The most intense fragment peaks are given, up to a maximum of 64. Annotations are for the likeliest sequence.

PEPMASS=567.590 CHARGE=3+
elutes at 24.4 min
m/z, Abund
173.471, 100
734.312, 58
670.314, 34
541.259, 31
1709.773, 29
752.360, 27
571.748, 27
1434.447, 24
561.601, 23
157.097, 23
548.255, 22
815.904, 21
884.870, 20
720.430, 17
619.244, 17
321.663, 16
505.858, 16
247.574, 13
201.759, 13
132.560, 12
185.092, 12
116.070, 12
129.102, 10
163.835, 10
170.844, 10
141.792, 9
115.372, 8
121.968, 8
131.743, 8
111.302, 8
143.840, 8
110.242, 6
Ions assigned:
y6	734.312
y6-CH4SO	670.314
b6	541.259
b9	752.360
y12-H2O++	571.748
a2	157.097
y4	548.255
b2	185.092
y1	116.070
Best match: SPPSTAPGGSGAGEERM(ox)P
Reliability: 0.90
Mods: oxidation on M17
Formula: C68H109N21O28S
Share of listed intensity explained: 38%
Cleavages seen: 6 of 17
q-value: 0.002
From protein: Interleukin-2 receptor subunit beta (IL2RB, P14784)
Protein's organism: Homo sapiens
Measured neutral mass: 1699.748 Da

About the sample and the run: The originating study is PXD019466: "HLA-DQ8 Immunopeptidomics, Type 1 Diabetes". Taxon: Homo sapiens. Cells lysed, HLA-DQ purified with anti-DQ antibody (SPV-L3), peptides eluted with acetic acid, RP-HPLC fractionated, concatenated fractions analysed by nanoLC on Orbitrap Fusion, data-dependent acquisition. Experimental condition: material: B lymphoblastoid cells (EBV-transformed), HLA-DQ8 immunopurified peptides; extract: anti-HLA-DQ immunoaffinity, acid elution. The samples were not digested with a protease. Analysis was carried out on Orbitrap Fusion.